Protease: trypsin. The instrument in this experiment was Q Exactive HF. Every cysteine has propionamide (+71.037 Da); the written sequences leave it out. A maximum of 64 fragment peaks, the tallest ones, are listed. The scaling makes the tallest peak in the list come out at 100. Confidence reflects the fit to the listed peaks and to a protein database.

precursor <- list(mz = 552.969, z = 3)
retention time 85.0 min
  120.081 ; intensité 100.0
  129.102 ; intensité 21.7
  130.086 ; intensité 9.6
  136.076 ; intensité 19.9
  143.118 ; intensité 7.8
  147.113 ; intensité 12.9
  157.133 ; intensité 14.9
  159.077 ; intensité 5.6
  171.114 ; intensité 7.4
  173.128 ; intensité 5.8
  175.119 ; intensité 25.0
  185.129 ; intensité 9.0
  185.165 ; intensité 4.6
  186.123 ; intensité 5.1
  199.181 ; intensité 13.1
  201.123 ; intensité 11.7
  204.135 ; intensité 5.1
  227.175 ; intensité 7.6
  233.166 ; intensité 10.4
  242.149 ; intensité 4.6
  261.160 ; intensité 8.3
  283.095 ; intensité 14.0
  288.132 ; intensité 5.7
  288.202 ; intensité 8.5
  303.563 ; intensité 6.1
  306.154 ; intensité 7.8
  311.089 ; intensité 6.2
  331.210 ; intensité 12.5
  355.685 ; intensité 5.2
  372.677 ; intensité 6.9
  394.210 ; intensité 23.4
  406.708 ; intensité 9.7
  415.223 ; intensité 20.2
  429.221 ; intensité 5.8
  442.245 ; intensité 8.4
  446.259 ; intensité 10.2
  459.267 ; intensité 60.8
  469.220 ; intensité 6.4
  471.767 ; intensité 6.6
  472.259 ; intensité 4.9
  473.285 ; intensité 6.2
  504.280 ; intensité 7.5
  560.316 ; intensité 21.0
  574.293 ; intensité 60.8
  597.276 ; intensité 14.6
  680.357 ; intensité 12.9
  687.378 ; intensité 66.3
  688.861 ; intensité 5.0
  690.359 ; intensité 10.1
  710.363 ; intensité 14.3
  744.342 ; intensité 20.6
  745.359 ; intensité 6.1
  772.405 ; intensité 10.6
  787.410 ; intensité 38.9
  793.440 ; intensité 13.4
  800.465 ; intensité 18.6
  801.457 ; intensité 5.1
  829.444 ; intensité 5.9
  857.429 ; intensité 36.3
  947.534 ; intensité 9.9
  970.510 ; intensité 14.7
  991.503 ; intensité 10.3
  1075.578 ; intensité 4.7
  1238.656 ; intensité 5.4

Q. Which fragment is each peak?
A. 175.119 (y1 +R); 331.210 (y3 +GV); 459.267 (y4 +Q); 574.293 (y5 +D); 687.378 (y6 +L); 800.465 (y7 +L); 947.534 (y8 +F); 1075.578 (y9 +Q); 1238.656 (y10 +Y); 772.405 (y13^2 +PAH); 710.363 (b6); 355.685 (b6^2); 857.429 (b7 +F); 429.221 (b7^2); 970.510 (b8 +L); 442.245 (y4-17); 199.181 (int. LL-28); 227.175 (int. LL); 233.166 (int. FL-28); 261.160 (int. FL); 306.154 (int. PAH); 469.220 (int. PAHY); 597.276 (int. PAHYQ); 744.342 (int. PAHYQF); 120.081 (imm(F)); 136.076 (imm(Y))

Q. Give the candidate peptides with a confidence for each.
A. LPAHYQFLLDQGVR, probability 0.99

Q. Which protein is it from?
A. Dual specificity protein phosphatase 23 (DUSP23, A3KN00), residues 24 to 37.